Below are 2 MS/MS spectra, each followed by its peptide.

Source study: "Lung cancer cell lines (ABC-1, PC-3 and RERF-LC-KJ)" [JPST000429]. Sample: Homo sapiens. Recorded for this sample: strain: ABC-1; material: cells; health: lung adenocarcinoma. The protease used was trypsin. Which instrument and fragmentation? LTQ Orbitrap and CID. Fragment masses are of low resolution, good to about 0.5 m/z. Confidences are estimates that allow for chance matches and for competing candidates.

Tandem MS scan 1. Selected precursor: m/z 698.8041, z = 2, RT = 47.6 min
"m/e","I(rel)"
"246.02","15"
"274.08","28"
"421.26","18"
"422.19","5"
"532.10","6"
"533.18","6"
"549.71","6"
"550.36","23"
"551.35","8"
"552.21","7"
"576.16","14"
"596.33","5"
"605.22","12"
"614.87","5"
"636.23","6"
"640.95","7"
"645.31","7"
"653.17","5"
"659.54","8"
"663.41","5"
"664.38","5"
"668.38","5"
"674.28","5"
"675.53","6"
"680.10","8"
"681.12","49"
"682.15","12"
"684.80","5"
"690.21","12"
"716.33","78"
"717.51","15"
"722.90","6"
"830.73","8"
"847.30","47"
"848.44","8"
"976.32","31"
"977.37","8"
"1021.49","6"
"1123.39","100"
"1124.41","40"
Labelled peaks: {"y6": 716.33, "y7 +M": 847.30, "y8 +E": 976.32, "y9 +F": 1123.39, "b2 +C[+71.0371]V": 274.08, "b3 +F": 421.26, "b4 +E": 550.36, "b5 +M": 681.12, "b8 +PNE": 1021.49, "b4-H2O": 532.10, "a2": 246.02, "a5": 653.17, "b3 M+1": 422.19, "b4 M+1": 551.35, "b5 M+1": 682.15, "y6 M+1": 717.51, "y7 M+1": 848.44, "y8 M+1": 977.37, "y9 M+1": 1124.41}
Possible peptides:
- C[+71.0371]VFEMPNENDK (fairly confident, 90%)

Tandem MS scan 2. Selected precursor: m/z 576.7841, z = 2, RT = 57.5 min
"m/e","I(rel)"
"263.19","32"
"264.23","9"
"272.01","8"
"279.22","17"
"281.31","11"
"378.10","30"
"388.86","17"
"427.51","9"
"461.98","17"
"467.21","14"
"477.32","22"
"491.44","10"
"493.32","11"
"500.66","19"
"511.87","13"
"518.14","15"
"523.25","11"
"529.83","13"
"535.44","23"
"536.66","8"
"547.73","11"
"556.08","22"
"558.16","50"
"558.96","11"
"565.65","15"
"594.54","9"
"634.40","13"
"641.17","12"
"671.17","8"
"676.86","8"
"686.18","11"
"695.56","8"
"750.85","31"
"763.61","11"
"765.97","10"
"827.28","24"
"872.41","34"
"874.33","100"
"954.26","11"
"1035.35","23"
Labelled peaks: {"y2 +YV": 281.31, "y4 +GE": 467.21, "y5 +C[+71.0371]": 641.17, "y7 +AD": 827.28, "b6": 686.18, "b8 +GE": 872.41, "b9 +Y": 1035.35, "y2-H2O": 263.19}
Possible peptides:
- VIIADC[+71.0371]GEYV (fairly confident, 90%)